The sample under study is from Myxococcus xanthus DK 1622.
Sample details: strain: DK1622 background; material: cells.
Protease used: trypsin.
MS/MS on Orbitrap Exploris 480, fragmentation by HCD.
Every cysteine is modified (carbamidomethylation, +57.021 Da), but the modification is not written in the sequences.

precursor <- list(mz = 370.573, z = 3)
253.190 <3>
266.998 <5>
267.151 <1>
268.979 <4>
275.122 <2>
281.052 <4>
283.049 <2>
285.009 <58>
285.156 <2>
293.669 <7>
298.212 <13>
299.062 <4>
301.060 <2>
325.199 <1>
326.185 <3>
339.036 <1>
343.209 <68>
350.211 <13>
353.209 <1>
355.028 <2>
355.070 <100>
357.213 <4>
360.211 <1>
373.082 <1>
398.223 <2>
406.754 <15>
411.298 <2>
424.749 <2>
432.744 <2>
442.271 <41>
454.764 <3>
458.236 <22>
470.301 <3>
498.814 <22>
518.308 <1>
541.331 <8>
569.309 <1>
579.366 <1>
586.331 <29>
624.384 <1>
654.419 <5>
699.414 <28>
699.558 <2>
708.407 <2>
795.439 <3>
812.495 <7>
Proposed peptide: LLALLKDPAR
Probability: 99%
Alternatives: none close
PTMs: none
Molecular formula: C51H92N14O13
Theoretical neutral mass: 1108.6968 Da
Intensity explained: 55%
Bonds covered: 7 of 9
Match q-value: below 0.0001
From protein: arsenite-transporting ATPase (MXAN_4041, Q1D553)
Observed mass: 1108.697 Da
Annotation: 343.209 -> y3, 442.271 -> y8 2+, 586.331 -> y5, 699.414 -> y6, 498.814 -> y9 2+, 458.236 -> y4, 406.754 -> y7 2+, 298.212 -> b3, 350.211 -> y6 2+, 293.669 -> y5 2+, 812.495 -> y7, 357.213 -> LKD internal, 326.185 -> y3-NH3, 411.298 -> b4, 285.156 -> y5-NH3 2+, 325.199 -> y3-H2O, 569.309 -> y5-NH3